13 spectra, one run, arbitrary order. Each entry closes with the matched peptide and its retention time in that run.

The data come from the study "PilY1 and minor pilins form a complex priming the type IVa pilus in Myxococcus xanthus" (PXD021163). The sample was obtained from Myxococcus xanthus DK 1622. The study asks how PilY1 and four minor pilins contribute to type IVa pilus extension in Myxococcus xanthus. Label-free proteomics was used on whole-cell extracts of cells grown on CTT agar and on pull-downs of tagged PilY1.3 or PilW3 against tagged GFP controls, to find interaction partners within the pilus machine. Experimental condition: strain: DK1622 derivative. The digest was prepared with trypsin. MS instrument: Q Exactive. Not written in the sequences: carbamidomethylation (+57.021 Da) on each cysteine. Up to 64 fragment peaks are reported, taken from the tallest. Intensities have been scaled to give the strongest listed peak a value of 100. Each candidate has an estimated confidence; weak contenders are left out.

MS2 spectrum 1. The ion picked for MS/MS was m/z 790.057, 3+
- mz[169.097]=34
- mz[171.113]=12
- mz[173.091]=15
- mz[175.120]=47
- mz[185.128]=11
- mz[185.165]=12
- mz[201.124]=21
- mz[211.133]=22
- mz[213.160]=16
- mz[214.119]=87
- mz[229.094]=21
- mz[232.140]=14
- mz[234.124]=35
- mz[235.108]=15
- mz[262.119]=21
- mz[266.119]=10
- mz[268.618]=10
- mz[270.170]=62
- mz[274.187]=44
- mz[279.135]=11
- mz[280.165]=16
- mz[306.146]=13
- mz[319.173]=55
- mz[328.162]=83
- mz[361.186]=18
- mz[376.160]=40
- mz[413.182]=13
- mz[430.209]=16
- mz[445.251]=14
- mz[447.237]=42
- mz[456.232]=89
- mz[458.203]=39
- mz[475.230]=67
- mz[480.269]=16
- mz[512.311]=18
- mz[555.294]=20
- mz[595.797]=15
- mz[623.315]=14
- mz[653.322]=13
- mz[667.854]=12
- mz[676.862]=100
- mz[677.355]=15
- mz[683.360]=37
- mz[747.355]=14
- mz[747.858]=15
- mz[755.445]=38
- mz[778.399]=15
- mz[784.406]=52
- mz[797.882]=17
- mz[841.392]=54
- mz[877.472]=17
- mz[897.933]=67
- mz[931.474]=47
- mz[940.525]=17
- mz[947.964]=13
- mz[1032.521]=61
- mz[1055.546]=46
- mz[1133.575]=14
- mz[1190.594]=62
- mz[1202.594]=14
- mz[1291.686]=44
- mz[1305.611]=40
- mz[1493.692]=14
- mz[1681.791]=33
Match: VNNFVISTSTDGTTFTQVHSGR
How sure: 99%
Explained peaks: {"y1 +R": 175.12, "y2 +G": 232.14, "y3 +S": 319.17, "y4 +H": 456.23, "y5 +V": 555.29, "y6 +Q": 683.36, "y7 +T": 784.41, "y8 +F": 931.47, "y9 +T": 1032.52, "y10 +T": 1133.58, "y11 +G": 1190.59, "y11²⁺": 595.80, "y12 +D": 1305.61, "y12²⁺": 653.32, "y14 +ST": 1493.69, "y14²⁺": 747.36, "y15²⁺ +T": 797.88, "y16 +S": 1681.79, "y16²⁺": 841.39, "y17²⁺ +I": 897.93, "b2 +VN": 214.12, "b3 +N": 328.16, "b4 +F": 475.23, "b4-NH3": 458.20, "a4": 447.24, "internal-VI-CO": 185.17, "internal-IS": 201.12, "internal-VI": 213.16, "internal-NN": 229.09, "internal-NF-CO": 234.12, "internal-NF": 262.12, "internal-NFV": 361.19, "internal-NNF": 376.16, "y14²⁺ iso1": 747.86}
Eluted at 36.9 min

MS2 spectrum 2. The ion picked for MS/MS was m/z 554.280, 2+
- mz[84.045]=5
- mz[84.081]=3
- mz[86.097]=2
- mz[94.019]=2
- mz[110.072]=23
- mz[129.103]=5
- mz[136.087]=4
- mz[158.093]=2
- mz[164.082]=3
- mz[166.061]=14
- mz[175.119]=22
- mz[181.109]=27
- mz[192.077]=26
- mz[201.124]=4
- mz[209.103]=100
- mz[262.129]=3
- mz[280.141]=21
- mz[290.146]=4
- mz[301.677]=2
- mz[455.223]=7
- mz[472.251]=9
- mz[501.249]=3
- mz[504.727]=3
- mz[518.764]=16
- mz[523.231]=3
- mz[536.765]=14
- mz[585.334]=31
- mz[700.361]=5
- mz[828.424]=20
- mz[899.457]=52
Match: AHAQDLPAER
How sure: 99%
Explained peaks: {"y1 +R": 175.12, "y4 +PAE": 472.25, "y5 +L": 585.33, "y6 +D": 700.36, "y7 +Q": 828.42, "y8 +A": 899.46, "y9²⁺ +H": 518.76, "b2 +AH": 209.10, "b3 +A": 280.14, "b5 +QD": 523.23, "y1-NH3": 158.09, "y4-NH3": 455.22, "b3-H2O": 262.13, "a2": 181.11, "immonium E-H2O": 84.05, "immonium L/I": 86.10, "immonium H": 110.07}
Eluted at 7.0 min

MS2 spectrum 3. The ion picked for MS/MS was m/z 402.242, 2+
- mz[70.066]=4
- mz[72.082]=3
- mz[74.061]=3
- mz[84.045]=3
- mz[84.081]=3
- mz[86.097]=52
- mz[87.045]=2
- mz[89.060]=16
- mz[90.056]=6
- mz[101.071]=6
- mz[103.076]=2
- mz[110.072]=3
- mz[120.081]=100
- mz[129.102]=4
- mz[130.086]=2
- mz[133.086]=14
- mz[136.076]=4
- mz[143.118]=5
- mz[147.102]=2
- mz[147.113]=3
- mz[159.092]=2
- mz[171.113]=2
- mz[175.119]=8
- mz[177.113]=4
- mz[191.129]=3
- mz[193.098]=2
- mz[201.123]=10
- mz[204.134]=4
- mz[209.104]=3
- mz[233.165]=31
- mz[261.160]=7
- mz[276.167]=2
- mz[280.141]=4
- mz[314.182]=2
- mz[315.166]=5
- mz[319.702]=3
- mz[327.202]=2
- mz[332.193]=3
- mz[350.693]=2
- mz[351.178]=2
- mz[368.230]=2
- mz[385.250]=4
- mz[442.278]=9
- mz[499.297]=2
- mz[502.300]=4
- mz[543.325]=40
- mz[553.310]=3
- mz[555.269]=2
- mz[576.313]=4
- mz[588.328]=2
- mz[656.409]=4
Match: FLTGPLR
How sure: 98%
Explained peaks: {"y1 +R": 175.12, "y4 +GPL": 442.28, "y5 +T": 543.33, "y6 +L": 656.41, "b2 +FL": 261.16, "y3-NH3": 368.23, "y6-H2O²⁺": 319.70, "a2": 233.17, "immonium P": 70.07, "immonium T": 74.06, "immonium L/I": 86.10, "immonium F": 120.08}
Eluted at 31.6 min

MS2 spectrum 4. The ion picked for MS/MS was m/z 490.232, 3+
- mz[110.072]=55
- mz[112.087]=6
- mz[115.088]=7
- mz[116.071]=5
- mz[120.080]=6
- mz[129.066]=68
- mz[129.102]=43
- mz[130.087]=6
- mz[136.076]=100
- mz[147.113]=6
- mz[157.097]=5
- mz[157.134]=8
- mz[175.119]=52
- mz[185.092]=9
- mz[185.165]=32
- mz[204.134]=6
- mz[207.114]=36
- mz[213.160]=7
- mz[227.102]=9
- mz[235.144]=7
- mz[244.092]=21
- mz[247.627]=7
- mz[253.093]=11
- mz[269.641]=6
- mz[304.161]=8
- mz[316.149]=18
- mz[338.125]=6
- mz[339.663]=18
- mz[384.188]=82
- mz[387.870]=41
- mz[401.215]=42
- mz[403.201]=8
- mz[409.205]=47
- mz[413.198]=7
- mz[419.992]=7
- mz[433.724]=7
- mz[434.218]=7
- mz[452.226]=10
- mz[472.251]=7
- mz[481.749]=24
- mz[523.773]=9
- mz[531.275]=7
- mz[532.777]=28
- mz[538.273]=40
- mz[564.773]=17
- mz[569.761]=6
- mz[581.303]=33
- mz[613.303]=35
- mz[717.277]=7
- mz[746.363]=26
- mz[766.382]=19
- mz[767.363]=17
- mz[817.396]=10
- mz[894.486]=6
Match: GADPSM(ox)KIDHPER
How sure: 99%
Explained peaks: {"y1 +R": 175.12, "y2 +E": 304.16, "y3 +P": 401.22, "y4 +H": 538.27, "y4²⁺": 269.64, "y6 +ID": 766.38, "y7 +K": 894.49, "y9²⁺ +SM(ox)": 564.77, "y10²⁺ +P": 613.30, "y10³⁺": 409.21, "b2 +GA": 129.07, "b3 +D": 244.09, "y3-NH3": 384.19, "y9-CH4SO²⁺": 532.78, "y10-CH4SO²⁺": 581.30, "internal-PS-CO": 157.10, "internal-PS": 185.09, "internal-PE": 227.10, "internal-DH": 253.09, "immonium H": 110.07, "immonium R-NH3": 112.09}
Eluted at 6.1 min

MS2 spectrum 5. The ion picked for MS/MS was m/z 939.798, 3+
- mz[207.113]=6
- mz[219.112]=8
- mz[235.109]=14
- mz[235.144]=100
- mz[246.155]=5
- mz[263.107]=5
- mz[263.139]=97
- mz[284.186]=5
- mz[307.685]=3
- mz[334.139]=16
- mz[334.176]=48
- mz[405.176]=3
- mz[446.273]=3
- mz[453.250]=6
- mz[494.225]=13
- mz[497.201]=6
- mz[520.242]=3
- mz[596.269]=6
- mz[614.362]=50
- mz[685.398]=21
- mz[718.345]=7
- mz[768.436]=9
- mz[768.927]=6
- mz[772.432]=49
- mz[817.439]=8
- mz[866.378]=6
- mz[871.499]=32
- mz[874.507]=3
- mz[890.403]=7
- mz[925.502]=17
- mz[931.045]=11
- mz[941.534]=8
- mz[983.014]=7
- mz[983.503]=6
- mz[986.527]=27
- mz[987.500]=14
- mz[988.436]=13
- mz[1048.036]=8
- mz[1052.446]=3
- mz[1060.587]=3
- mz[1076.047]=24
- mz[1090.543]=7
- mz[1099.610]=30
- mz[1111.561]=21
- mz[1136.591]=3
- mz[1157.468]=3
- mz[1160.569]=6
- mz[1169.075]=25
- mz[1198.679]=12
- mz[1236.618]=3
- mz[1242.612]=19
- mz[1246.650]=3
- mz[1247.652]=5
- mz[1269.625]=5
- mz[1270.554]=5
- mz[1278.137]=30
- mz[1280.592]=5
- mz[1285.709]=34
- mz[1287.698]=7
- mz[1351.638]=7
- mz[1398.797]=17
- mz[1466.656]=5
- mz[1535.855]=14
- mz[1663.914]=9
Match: VYAFDAGEDWGAHLSVLDVSAPATVAR
How sure: 99%
Explained peaks: {"y2 +AR": 246.16, "y4 +TV": 446.27, "y6 +PA": 614.36, "y6²⁺": 307.69, "y7 +A": 685.40, "y8 +S": 772.43, "y9 +V": 871.50, "y10 +D": 986.53, "y11 +L": 1099.61, "y12 +V": 1198.68, "y13 +S": 1285.71, "y14 +L": 1398.80, "y15 +H": 1535.86, "y15²⁺": 768.44, "y17 +GA": 1663.91, "y18²⁺ +W": 925.50, "y19²⁺ +D": 983.01, "y21²⁺ +GE": 1076.05, "y22²⁺ +A": 1111.56, "y23²⁺ +D": 1169.08, "y24²⁺ +F": 1242.61, "y25²⁺ +A": 1278.14, "b2 +VY": 263.14, "b3 +A": 334.18, "b5 +FD": 596.27, "y23-NH3²⁺": 1160.57, "y25-NH3²⁺": 1269.63, "a2": 235.14, "internal-YA-CO": 207.11, "internal-AF": 219.11, "internal-YA": 235.11, "internal-AFD": 334.14, "internal-AFDA": 405.18, "internal-YAFD": 497.20}
Eluted at 59.7 min

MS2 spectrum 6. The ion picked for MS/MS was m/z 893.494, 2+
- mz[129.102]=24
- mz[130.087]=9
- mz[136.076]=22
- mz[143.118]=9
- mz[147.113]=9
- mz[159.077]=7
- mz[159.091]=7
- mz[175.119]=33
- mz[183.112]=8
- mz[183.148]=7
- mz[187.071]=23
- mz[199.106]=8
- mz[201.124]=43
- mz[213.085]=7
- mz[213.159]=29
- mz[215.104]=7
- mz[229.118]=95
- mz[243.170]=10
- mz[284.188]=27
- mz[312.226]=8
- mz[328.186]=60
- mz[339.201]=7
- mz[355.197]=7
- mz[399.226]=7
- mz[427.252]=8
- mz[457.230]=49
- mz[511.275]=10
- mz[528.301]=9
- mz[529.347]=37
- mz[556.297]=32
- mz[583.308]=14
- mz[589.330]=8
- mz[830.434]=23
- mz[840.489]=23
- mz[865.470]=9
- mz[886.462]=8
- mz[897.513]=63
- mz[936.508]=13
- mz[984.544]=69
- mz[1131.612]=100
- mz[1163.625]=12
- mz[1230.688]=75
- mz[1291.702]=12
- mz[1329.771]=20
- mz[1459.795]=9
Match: VEVEVVFSGPVDIAAVR
How sure: 99%
Explained peaks: {"y1 +R": 175.12, "y5": 529.35, "y8 +PVD": 840.49, "y9 +G": 897.51, "y10 +S": 984.54, "y11 +F": 1131.61, "y12 +V": 1230.69, "b2 +VE": 229.12, "b3 +V": 328.19, "b4 +E": 457.23, "b5 +V": 556.30, "a2": 201.12, "a5": 528.30, "internal-VD": 215.10, "internal-VDIA": 399.23, "internal-VEVV": 427.25}
Eluted at 59.1 min

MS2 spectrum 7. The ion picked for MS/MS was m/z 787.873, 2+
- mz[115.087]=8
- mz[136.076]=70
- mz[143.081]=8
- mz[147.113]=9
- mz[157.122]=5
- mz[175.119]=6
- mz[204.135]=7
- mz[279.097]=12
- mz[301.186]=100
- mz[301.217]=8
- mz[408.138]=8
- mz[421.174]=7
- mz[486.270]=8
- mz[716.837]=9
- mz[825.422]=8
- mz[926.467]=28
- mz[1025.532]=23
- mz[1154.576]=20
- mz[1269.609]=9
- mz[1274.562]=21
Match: AAYDEVTTHTGQPGK
How sure: 99%
Explained peaks: {"y1 +K": 147.11, "y2 +G": 204.14, "y3 +P": 301.19, "y5 +GQ": 486.27, "y8 +THT": 825.42, "y9 +T": 926.47, "y10 +V": 1025.53, "y11 +E": 1154.58, "y12 +D": 1269.61, "y13²⁺ +Y": 716.84, "b2 +AA": 143.08, "b4 +YD": 421.17, "b12": 1274.56, "a2": 115.09, "internal-YD": 279.10, "internal-YDE": 408.14, "immonium Y": 136.08}
Eluted at 12.2 min

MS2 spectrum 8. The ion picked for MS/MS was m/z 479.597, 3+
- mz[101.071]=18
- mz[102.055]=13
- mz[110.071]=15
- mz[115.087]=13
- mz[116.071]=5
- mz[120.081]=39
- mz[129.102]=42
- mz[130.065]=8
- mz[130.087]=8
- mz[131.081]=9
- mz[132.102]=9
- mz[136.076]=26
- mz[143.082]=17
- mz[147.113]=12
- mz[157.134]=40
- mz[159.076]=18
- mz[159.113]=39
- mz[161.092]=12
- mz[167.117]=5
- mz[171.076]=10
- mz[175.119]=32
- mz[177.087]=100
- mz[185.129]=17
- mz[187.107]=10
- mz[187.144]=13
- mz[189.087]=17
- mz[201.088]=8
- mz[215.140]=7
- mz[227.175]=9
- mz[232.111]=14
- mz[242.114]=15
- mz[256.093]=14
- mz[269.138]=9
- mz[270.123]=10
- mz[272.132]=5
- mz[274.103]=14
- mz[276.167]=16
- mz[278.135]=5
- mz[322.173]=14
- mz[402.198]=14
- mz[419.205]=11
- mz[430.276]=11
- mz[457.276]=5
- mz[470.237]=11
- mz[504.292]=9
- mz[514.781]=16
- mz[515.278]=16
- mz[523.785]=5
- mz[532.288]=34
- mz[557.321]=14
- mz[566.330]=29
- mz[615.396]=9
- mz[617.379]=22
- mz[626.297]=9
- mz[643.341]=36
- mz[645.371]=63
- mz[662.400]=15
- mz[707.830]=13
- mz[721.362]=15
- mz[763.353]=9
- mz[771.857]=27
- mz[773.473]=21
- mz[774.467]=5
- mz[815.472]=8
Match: RDFIIKDGTITSA
How sure: 99%
Explained peaks: {"y2 +SA": 177.09, "y3 +T": 278.14, "b2 +RD": 272.13, "b3 +F": 419.21, "b4 +I": 532.29, "b5 +I": 645.37, "b6 +K": 773.47, "b9²⁺ +DGT": 523.79, "y2-H2O": 159.08, "b9-H2O²⁺": 514.78, "a4": 504.29, "a5": 617.38, "internal-DGT-H2O": 256.09, "internal-DGT": 274.10, "internal-KDGT": 402.20, "immonium F": 120.08, "b9-H2O²⁺ iso1": 515.28}
Eluted at 30.6 min

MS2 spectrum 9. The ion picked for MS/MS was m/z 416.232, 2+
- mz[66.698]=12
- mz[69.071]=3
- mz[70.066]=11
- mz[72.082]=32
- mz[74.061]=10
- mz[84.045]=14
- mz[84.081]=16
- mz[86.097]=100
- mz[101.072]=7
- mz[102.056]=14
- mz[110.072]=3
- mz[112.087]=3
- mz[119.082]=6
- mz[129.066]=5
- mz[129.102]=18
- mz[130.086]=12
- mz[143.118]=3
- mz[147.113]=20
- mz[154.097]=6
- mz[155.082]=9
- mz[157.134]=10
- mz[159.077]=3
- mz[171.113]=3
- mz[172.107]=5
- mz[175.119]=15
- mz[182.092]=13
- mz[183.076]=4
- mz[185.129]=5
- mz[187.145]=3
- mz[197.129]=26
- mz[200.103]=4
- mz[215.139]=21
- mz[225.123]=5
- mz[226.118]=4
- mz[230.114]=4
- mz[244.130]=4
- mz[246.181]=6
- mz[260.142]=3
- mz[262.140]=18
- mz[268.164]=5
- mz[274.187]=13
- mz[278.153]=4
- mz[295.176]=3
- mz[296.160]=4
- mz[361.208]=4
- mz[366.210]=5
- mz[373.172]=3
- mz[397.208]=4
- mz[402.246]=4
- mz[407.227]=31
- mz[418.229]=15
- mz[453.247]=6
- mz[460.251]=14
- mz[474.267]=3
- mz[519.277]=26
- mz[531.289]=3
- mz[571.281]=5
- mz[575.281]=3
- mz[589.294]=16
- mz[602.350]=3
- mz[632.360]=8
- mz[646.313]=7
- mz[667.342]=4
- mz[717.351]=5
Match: QAITGVDK
How sure: 99%
Explained peaks: {"y1 +K": 147.11, "y2 +D": 262.14, "y3 +V": 361.21, "y4 +G": 418.23, "y5 +T": 519.28, "y5²⁺": 260.14, "y6 +I": 632.36, "b2 +QA": 200.10, "y1-H2O": 129.10, "y1-NH3": 130.09, "y2-H2O": 244.13, "b2-H2O": 182.09, "b2-NH3": 183.08, "b3-H2O": 295.18, "b3-NH3": 296.16, "b4-NH3": 397.21, "b5-H2O": 453.25, "b7-H2O": 667.34, "a1": 101.07, "a2": 172.11, "precursor-H2O²⁺": 407.23, "internal-AI-CO": 157.13, "internal-TG": 159.08, "internal-AI": 185.13, "internal-IT-CO": 187.15, "internal-IT-H2O": 197.13, "internal-IT": 215.14, "internal-TGVD": 373.17, "immonium V": 72.08, "immonium T": 74.06, "immonium Q-NH3": 84.05, "immonium K-NH3": 84.08, "immonium L/I": 86.10}
Eluted at 9.1 min

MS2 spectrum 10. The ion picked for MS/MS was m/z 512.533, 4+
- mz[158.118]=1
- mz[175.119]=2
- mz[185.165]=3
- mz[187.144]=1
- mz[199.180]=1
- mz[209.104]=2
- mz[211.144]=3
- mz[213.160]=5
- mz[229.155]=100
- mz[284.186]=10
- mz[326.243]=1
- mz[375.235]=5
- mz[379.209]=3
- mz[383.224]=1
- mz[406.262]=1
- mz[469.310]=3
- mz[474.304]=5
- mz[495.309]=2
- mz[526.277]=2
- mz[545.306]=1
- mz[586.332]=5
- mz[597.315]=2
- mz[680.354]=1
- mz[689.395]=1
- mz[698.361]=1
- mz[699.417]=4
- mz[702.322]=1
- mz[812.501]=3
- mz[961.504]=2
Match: HAGIFATIFKGSQSQVTVR
How sure: 99%
Explained peaks: {"y1 +R": 175.12, "y3 +TV": 375.24, "y4 +V": 474.30, "y6 +SQ": 689.40, "y9 +GSQ": 961.50, "y10²⁺ +K": 545.31, "b2 +HA": 209.10, "b4 +GI": 379.21, "b5 +F": 526.28, "b6 +A": 597.32, "b7 +T": 698.36, "b7-H2O": 680.35}
Likely co-fragmented peptide: VLILGSGPIR [z=2] - b2 213.16, b3 326.24, y6 586.33, y7 699.42, y8 812.50
Eluted at 41.9 min

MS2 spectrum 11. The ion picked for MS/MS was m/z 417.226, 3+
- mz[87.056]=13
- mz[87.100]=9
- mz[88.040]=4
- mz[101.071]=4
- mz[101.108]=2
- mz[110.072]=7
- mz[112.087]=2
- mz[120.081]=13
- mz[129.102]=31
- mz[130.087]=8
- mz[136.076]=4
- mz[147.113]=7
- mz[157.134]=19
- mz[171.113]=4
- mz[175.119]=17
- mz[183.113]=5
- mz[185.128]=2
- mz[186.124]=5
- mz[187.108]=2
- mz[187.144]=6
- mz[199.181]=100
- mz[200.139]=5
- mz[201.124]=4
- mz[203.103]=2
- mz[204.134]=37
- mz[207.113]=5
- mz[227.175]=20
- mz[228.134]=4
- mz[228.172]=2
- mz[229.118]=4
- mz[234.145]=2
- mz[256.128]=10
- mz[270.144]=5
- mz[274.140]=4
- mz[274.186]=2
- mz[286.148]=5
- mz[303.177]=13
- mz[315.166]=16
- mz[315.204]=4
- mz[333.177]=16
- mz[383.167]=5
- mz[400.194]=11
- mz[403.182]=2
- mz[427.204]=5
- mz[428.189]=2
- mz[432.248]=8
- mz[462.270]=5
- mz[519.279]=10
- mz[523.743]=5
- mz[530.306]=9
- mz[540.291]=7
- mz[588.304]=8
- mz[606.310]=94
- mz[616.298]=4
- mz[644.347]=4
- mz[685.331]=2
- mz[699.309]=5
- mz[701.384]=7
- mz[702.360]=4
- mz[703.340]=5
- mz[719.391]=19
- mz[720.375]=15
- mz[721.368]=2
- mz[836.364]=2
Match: KVSFGSNINQR
How sure: 99%
Explained peaks: {"y1 +R": 175.12, "y2 +Q": 303.18, "y4 +IN": 530.31, "y5 +N": 644.35, "b2 +KV": 228.17, "b3 +S": 315.20, "b4 +F": 462.27, "b7 +GSN": 720.38, "y2-NH3": 286.15, "y3-NH3": 400.19, "b6-H2O": 588.30, "b7-H2O": 702.36, "b7-NH3": 703.34, "a1": 101.11, "immonium N": 87.06, "immonium Q": 101.07, "immonium R-NH3": 112.09, "immonium F": 120.08}
Likely co-fragmented peptide: LLSSVEGK [z=2] - y1 147.11, y2 204.13, b2 227.18, y3 333.18, y4 432.25, y5 519.28, y6 606.31, y7 719.39
Eluted at 14.2 min

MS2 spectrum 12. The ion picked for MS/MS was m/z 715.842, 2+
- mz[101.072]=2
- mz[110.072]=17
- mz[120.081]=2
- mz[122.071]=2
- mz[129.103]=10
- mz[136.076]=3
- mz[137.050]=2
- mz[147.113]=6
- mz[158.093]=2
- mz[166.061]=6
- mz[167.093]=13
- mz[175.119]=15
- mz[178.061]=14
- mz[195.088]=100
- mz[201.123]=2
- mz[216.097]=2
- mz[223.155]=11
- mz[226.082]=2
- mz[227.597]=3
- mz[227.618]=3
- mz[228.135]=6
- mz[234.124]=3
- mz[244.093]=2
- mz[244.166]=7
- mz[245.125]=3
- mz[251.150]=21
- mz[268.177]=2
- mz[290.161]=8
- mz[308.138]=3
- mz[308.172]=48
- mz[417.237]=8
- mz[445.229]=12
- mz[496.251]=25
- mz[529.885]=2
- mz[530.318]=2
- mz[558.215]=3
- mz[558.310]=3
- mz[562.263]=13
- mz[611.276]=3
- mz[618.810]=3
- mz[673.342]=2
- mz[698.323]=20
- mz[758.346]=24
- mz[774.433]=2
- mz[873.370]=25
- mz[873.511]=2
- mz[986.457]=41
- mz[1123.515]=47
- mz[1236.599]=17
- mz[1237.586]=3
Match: GHLHLDFDAYSR
How sure: 99%
Explained peaks: {"y1 +R": 175.12, "y4 +AYS": 496.25, "y5 +D": 611.28, "y6 +F": 758.35, "y7 +D": 873.37, "y8 +L": 986.46, "y9 +H": 1123.52, "y9²⁺": 562.26, "y10 +L": 1236.60, "y10²⁺": 618.81, "b2 +GH": 195.09, "b3 +L": 308.17, "b4 +H": 445.23, "b5 +L": 558.31, "b6 +D": 673.34, "y1-NH3": 158.09, "y2-NH3": 245.13, "b3-H2O": 290.16, "a2": 167.09, "a4": 417.24, "a5": 530.32, "internal-HL-CO": 223.16, "internal-HL": 251.15, "immonium H": 110.07, "immonium F": 120.08, "immonium Y": 136.08}
Eluted at 30.0 min

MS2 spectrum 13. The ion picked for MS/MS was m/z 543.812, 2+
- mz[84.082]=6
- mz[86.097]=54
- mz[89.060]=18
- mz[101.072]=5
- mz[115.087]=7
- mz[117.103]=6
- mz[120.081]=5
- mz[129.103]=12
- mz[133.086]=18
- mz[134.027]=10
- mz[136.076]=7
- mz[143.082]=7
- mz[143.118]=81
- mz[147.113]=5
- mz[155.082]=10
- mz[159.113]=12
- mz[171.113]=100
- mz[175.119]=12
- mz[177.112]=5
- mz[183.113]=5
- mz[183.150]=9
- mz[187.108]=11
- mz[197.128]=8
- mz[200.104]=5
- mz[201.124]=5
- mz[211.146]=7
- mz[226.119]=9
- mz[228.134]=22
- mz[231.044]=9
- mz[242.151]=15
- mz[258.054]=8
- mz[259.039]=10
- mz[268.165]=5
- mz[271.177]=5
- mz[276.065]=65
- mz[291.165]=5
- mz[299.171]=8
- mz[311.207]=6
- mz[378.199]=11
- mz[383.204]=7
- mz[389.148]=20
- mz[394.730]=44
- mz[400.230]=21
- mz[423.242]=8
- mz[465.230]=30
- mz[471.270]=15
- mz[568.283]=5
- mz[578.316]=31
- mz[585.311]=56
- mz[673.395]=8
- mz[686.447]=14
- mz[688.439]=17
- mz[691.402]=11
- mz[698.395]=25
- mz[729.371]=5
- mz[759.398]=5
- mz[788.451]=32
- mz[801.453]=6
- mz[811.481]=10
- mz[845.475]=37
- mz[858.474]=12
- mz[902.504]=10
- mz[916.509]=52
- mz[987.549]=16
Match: VAAGPLLSSSGK
How sure: 99%
Explained peaks: {"y1 +K": 147.11, "y3 +SG": 291.17, "y4 +S": 378.20, "y5 +S": 465.23, "y6 +L": 578.32, "y7 +L": 691.40, "y8 +P": 788.45, "y8²⁺": 394.73, "y9 +G": 845.48, "y9²⁺": 423.24, "y10 +A": 916.51, "y11 +A": 987.55, "b2 +VA": 171.11, "b3 +A": 242.15, "b4 +G": 299.17, "y1-H2O": 129.10, "y2-NH3": 187.11, "y7-H2O": 673.40, "a2": 143.12, "a4": 271.18, "internal-AA-CO": 115.09, "internal-AA": 143.08, "internal-GP": 155.08, "internal-LS-H2O": 183.11, "internal-PL-CO": 183.15, "internal-AAG": 200.10, "internal-LS": 201.12, "internal-PL": 211.15, "internal-AGP": 226.12, "internal-GPL": 268.17, "immonium K-NH3": 84.08, "immonium L/I": 86.10}
Eluted at 23.4 min